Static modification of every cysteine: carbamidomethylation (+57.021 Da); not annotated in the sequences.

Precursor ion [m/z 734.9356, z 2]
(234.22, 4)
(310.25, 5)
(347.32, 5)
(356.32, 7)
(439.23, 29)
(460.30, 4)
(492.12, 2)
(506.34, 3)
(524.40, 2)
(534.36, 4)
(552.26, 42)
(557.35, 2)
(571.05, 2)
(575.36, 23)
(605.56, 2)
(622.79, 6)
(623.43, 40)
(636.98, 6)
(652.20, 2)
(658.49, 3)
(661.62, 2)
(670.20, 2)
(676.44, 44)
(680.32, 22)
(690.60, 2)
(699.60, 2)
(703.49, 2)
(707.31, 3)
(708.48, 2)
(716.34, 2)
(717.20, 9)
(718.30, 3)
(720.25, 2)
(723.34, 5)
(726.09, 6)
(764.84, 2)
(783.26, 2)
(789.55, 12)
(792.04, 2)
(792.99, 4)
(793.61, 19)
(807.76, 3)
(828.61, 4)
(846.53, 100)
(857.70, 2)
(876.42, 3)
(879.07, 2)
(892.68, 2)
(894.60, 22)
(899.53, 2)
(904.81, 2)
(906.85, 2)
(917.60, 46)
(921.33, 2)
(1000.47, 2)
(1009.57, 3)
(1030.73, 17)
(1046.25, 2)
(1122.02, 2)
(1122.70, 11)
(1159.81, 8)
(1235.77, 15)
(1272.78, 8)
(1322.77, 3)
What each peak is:
mz,ion
234.22,y2
310.25,b3
347.32,y3
439.23,b4
460.30,y4
534.36,b5-18
552.26,b5
557.35,y5-18
575.36,y5
623.43,b6
636.98,y12(2+)
658.49,y6-18
676.44,y6
680.32,b7
726.09,precursor-18(2+)
789.55,y7
793.61,b8
828.61,y8-18
846.53,y8
894.60,b9
899.53,y9-18
917.60,y9
1009.57,b10
1030.73,y10
1122.70,b11
1159.81,y11
1235.77,b12
1272.78,y12
1322.77,b13
Plausible peptides:
* (+26.02)-AVLELAGITDILSK [90%]
Modified residues: an acetaldehyde adduct on the N-terminus; Error: +1.2 ppm; Intensity explained: 84%; Bond coverage: 12 of 13; Protein: Small ribosomal subunit protein uS5 (rpsE, A6QJ75); Stretches of unproven order: A1-V2

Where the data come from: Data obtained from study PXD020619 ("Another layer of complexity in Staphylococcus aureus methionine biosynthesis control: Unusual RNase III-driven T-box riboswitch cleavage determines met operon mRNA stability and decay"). The sample was sourced from Staphylococcus aureus subsp. aureus str. Newman. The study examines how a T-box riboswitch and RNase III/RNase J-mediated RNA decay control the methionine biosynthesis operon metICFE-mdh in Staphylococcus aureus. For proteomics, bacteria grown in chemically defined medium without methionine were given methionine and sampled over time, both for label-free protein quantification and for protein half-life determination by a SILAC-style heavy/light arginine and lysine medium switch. Sample conditions: strain: Newman; material: cells; medium: chemically defined medium without methionine; treatment: methionine addition after methionine deprivation; dose: 10 mM methionine; time: 240 min after methionine addition; method: Orbitrap Elite, label-free. The digest was prepared with trypsin. Fragmentation used: CID. Fragments were measured at unit resolution, so match them within 0.5 m/z.